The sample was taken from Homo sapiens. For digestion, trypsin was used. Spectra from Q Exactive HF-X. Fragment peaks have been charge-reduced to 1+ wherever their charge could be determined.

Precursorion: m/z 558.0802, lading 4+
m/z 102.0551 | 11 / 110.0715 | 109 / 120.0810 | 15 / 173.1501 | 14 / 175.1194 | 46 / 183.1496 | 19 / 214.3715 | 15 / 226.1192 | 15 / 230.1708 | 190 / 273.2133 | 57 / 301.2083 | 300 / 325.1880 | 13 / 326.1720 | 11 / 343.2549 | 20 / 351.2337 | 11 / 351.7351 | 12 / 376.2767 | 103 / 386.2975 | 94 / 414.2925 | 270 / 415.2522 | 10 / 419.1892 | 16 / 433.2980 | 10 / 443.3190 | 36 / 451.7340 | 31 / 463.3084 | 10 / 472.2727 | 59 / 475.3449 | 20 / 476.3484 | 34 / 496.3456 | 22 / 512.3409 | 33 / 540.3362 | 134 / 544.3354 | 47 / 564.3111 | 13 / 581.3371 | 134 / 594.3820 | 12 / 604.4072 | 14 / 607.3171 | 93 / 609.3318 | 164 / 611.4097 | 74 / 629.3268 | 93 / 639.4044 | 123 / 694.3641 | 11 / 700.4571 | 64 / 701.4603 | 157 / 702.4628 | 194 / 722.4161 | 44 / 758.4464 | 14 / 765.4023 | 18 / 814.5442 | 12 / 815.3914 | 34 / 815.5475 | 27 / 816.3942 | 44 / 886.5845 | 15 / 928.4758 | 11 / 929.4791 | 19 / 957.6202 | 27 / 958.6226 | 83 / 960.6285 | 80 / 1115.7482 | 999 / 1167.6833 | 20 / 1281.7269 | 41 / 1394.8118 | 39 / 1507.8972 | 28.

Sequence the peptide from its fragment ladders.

The neutral mass calculated from the precursor m/z 558.0802 and charge 4+ is 2228.292 Da.

The y ladder begins at 19.018 (water plus a proton) and is read from the C-terminus:
y1 376.2767: +357.2589 = K(+229.16)
y2 463.3084: +87.0317 = S
y(n) 1167.6833: +704.3749 = unidentified residues
y(n) 1281.7269: +114.0436 = N
y(n) 1394.8118: +113.0849 = L/I
y(n) 1507.8972: +113.0854 = L/I
End of the y ladder to MH+: 721.40 = unidentified residues

The b ions, taken from the N-terminus, build up from a proton (1.007):
b1 301.2083: +300.2010 = A with the terminal +229.16
b2 415.2522: +114.0439 = N
b3 472.2727: +57.0205 = G
b4 609.3318: +137.0591 = H
b5 722.4161: +113.0843 = L/I

Reading, N- to C-terminus: (tmt)-ANGHLLLN<704.3749>SK(tmt) (unresolved stretches are given as masses). Any L could be I.

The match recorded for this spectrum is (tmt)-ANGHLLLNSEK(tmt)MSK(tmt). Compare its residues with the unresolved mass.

SEK(tmt)M accounts for the 704.3749 gap (calc. 704.373).
Peptide mass: 2228.292 Da (calculated).

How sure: 99%
Labelled peaks:
376.2767  y1
463.3084  y2
1167.6833  y6
1281.7269  y7
1394.8118  y8
1507.8972  y9
301.2083  b1
415.2522  b2
472.2727  b3
609.3318  b4
722.4161  b5
273.2133  a1
581.3371  a4
102.0551  immonium E
110.0715  immonium H
230.1708  tag ion